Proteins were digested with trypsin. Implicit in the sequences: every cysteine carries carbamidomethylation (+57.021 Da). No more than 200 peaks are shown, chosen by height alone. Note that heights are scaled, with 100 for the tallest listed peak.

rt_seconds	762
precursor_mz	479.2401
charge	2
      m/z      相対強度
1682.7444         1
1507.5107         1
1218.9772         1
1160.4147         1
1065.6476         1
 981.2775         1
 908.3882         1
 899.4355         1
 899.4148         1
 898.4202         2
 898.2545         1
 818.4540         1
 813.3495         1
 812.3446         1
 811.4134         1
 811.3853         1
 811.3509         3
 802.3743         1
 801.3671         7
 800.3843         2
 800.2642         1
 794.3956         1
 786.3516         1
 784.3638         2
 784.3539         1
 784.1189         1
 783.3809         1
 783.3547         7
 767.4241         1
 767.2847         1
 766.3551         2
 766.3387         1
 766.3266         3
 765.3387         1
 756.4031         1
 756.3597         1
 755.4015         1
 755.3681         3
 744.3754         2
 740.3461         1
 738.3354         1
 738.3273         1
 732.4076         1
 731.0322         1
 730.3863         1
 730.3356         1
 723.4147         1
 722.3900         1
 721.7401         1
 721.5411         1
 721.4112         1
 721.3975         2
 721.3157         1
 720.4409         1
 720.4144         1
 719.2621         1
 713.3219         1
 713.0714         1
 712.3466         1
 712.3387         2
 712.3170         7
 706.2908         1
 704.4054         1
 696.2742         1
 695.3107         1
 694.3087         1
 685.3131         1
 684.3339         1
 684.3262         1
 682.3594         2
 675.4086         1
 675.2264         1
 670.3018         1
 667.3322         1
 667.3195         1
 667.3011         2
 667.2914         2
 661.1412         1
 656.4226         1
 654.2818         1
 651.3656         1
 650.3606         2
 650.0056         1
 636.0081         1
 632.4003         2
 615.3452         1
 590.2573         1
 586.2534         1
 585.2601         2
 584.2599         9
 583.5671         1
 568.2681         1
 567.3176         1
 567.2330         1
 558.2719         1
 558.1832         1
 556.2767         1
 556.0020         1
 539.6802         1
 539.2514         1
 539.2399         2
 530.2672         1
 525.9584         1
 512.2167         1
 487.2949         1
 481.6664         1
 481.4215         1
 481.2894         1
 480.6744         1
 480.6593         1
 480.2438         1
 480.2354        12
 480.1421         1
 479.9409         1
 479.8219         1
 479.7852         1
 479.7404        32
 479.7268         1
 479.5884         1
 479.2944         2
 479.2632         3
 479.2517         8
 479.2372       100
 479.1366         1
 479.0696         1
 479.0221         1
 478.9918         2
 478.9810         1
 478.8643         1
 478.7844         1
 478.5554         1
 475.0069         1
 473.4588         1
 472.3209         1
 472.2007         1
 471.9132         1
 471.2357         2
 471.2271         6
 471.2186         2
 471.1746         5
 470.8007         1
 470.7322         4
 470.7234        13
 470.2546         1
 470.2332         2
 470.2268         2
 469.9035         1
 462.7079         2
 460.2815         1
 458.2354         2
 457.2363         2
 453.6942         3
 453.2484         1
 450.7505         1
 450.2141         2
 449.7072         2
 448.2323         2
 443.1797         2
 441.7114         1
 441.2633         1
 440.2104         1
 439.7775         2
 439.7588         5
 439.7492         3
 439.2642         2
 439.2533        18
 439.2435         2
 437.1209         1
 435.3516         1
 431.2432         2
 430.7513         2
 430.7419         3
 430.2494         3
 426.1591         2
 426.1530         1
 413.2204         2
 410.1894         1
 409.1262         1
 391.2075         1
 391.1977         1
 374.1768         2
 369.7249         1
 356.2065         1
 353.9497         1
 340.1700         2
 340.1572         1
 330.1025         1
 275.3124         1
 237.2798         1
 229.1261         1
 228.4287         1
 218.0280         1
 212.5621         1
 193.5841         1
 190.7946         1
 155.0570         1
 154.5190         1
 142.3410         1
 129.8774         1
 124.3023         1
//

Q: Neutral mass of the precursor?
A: That works out to 956.466 Da: (m/z − 1.00728) × 2.

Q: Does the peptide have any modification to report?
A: Yes. Modification list: phosphorylation on Y3.

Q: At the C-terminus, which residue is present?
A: R (arginine).

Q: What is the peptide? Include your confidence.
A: RAY[Phospho]LQAR
P(correct): 0.95

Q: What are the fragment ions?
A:
487.2949: y4
801.3671: y6
471.1746: b3
584.2599: b4
712.3170: b5
783.3547: b6
229.1261: y2-NH3
356.2065: y3-H2O
567.2330: b4-NH3
694.3087: b5-H2O
765.3387: b6-H2O
766.3266: b6-NH3
443.1797: a3
684.3262: a5
430.2494: precursor-H3PO4++
470.2332: precursor-H2O++
470.7234: precursor-NH3++
479.2372: precursor++
430.7513: precursor-H3PO4++ isotope
585.2601: b4 isotope
766.3387: b6-H2O isotope
784.3539: b6 isotope
802.3743: y6 isotope

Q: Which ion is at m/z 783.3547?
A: The peak at m/z 783.3547 is assigned to b6, which represents the first 6 residues (RAYLQA), charge 1+.

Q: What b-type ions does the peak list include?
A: b3, b4, b5 and b6.